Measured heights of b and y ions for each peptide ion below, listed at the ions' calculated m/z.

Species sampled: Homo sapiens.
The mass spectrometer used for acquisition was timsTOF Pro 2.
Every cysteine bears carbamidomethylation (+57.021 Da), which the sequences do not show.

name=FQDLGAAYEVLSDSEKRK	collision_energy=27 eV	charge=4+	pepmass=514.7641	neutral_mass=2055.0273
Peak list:
[391.161,45%] "b3" / [425.225,89%] "y7++" / [431.309,50%] "y3" / [481.767,66%] "y8++" / [531.301,73%] "y9++" / [560.352,16%] "y4"
[561.267,51%] "b5" / [595.822,100%] "y10++" / [632.304,21%] "b6" / [677.354,49%] "y11++" / [703.341,29%] "b7" / [776.902,56%] "y14++"
[849.442,25%] "y7" / [962.527,55%] "y8" / [995.447,11%] "b9"
END

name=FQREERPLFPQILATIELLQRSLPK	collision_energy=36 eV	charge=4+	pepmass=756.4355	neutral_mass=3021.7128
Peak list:
[244.166,69%] "y2" / [477.808,85%] "y8++" / [602.317,78%] "b9++" / [714.873,100%] "b11++" / [728.441,56%] "y6" / [771.415,98%] "b12++"
[841.525,72%] "y7" / [863.475,65%] "b14++" / [913.999,75%] "b15++" / [954.609,58%] "y8" / [970.541,56%] "b16++" / [1035.062,85%] "b17++"
[1083.652,43%] "y9"
END

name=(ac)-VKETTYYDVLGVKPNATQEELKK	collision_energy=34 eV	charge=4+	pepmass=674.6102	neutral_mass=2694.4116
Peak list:
[275.208,53%] "y2" / [388.292,37%] "y3" / [399.224,19%] "b3" / [464.227,25%] "b7++" / [517.334,35%] "y4" / [579.312,39%] "y10++"
[643.359,48%] "y11++" / [646.377,43%] "y5" / [721.404,63%] "y13++" / [774.436,19%] "y6" / [777.946,100%] "y14++" / [827.480,41%] "y15++"
[875.483,30%] "y7" / [884.994,37%] "y16++" / [910.975,40%] "b16++" / [946.520,35%] "y8" / [966.525,27%] "y17++" / [1141.541,25%] "b9"
[1157.616,27%] "y10" / [1285.711,8%] "y11" / [1441.801,18%] "y13"
END

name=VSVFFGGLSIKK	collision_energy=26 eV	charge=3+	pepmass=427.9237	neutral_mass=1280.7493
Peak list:
[275.208,82%] "y2" / [388.292,100%] "y3" / [425.263,71%] "y8++" / [475.324,51%] "y4" / [498.797,90%] "y9++" / [645.429,40%] "y6"
[702.451,89%] "y7" / [849.519,41%] "y8"
END

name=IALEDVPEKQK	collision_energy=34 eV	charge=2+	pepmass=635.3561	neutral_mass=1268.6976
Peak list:
[298.213,49%] "b3" / [403.266,46%] "y3" / [629.362,65%] "y5" / [641.350,65%] "b6" / [728.430,72%] "y6" / [738.403,100%] "b7"
[843.457,47%] "y7" / [972.500,39%] "y8" / [1085.584,58%] "y9" / [1123.599,55%] "b10" / [1156.621,56%] "y10"
END

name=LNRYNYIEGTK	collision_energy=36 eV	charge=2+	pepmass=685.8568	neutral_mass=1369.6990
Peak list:
[248.160,43%] "y2" / [305.182,88%] "y3" / [384.235,53%] "b3" / [434.225,20%] "y4" / [547.299,52%] "b4" / [547.309,48%] "y5"
[661.342,48%] "b5" / [710.372,43%] "y6" / [824.405,50%] "b6" / [824.415,82%] "y7" / [937.489,92%] "b7" / [987.478,30%] "y8"
[1066.532,100%] "b8" / [1123.553,27%] "b9" / [1224.601,25%] "b10"
END

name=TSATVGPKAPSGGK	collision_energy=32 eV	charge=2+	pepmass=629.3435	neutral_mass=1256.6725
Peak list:
[361.172,86%] "b4" / [445.241,100%] "y5" / [517.262,70%] "b6" / [644.373,20%] "y7" / [741.425,55%] "y8" / [742.409,71%] "b8"
[798.447,89%] "y9" / [813.446,57%] "b9" / [897.515,37%] "y10" / [998.563,81%] "y11" / [1054.553,9%] "b12" / [1111.574,38%] "b13"
END

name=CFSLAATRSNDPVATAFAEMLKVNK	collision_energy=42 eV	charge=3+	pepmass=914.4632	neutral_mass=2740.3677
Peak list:
[308.106,64%] "b2" / [508.222,38%] "b4" / [612.277,76%] "b11++" / [626.342,75%] "y11++" / [661.860,100%] "y12++" / [710.338,74%] "b13++"
[732.444,47%] "y6" / [796.380,74%] "b15++" / [861.486,33%] "y7" / [917.972,92%] "y17++" / [932.523,32%] "y8" / [1070.993,18%] "b20++"
[1079.592,26%] "y9" / [1117.583,57%] "y21++" / [1150.629,24%] "y10" / [1251.677,58%] "y11" / [1421.782,44%] "y13" / [1490.706,6%] "b14"
END

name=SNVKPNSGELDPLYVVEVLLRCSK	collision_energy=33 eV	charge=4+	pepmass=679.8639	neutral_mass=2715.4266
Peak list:
[301.151,60%] "b3" / [394.175,13%] "y3" / [438.260,43%] "y7++" / [457.222,56%] "b9++" / [502.781,61%] "y8++" / [526.298,67%] "b5"
[550.277,42%] "y4" / [552.316,48%] "y9++" / [601.850,42%] "y10++" / [619.804,46%] "b12++" / [640.341,27%] "b6" / [663.361,27%] "y5"
[676.346,25%] "b13++" / [683.382,74%] "y11++" / [727.373,50%] "b7" / [739.924,53%] "y12++" / [776.445,12%] "y6" / [784.395,28%] "b8"
[788.450,33%] "y13++" / [845.963,44%] "y14++" / [875.513,26%] "y7" / [902.505,87%] "y15++" / [913.437,100%] "b9" / [967.027,39%] "y16++"
[995.538,33%] "y17++" / [1004.556,18%] "y8" / [1026.521,9%] "b10" / [1039.054,56%] "y18++" / [1103.624,21%] "y9" / [1141.548,46%] "b11"
[1144.601,32%] "y20++" / [1202.693,15%] "y10" / [1351.685,17%] "b13"
END

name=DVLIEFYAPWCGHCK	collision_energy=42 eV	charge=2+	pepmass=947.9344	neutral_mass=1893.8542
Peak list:
[215.103,74%] "b2" / [307.143,80%] "y2" / [328.187,61%] "b3" / [441.271,72%] "b4" / [501.224,100%] "y4" / [570.313,72%] "b5"
[661.254,34%] "y5" / [717.382,45%] "b6" / [847.334,57%] "y6" / [880.445,8%] "b7" / [944.387,87%] "y7" / [951.482,62%] "b8"
[1015.424,49%] "y8" / [1178.487,51%] "y9" / [1325.555,36%] "y10" / [1451.666,29%] "b12" / [1454.598,70%] "y11"
END

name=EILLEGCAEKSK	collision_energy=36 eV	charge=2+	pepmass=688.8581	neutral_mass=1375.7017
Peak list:
[243.134,25%] "b2" / [356.218,44%] "b3" / [362.240,38%] "y3" / [469.302,23%] "b4" / [491.282,27%] "y4" / [562.320,31%] "y5"
[598.345,29%] "b5" / [722.350,25%] "y6" / [779.372,100%] "y7" / [908.414,54%] "y8" / [1015.477,9%] "b9" / [1021.498,58%] "y9"
[1134.582,25%] "y10" / [1247.666,18%] "y11"
END

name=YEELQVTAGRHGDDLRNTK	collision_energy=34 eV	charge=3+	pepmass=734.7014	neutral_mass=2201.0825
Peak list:
[293.113,28%] "b2" / [422.156,64%] "b3" / [528.265,55%] "y9++" / [535.240,27%] "b4" / [606.316,33%] "y10++" / [631.389,8%] "y5"
[634.826,33%] "y11++" / [642.820,42%] "b11++" / [663.298,35%] "b5" / [720.869,48%] "y13++" / [746.416,24%] "y6" / [762.367,16%] "b6"
[770.403,43%] "y14++" / [834.432,32%] "y15++" / [890.974,100%] "y16++" / [918.464,26%] "y8" / [955.496,20%] "y17++" / [1020.017,18%] "y18++"
[1055.523,21%] "y9"
END

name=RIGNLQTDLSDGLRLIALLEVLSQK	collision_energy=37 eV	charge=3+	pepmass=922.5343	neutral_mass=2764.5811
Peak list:
[362.203,71%] "y3" / [475.287,80%] "y4" / [574.356,94%] "y5" / [776.993,72%] "y14++" / [783.447,98%] "b7" / [934.564,100%] "y17++"
[1000.604,70%] "y9" / [1096.624,85%] "b20++" / [1202.700,88%] "b22++" / [1213.617,38%] "b11" / [1246.216,48%] "b23++"
END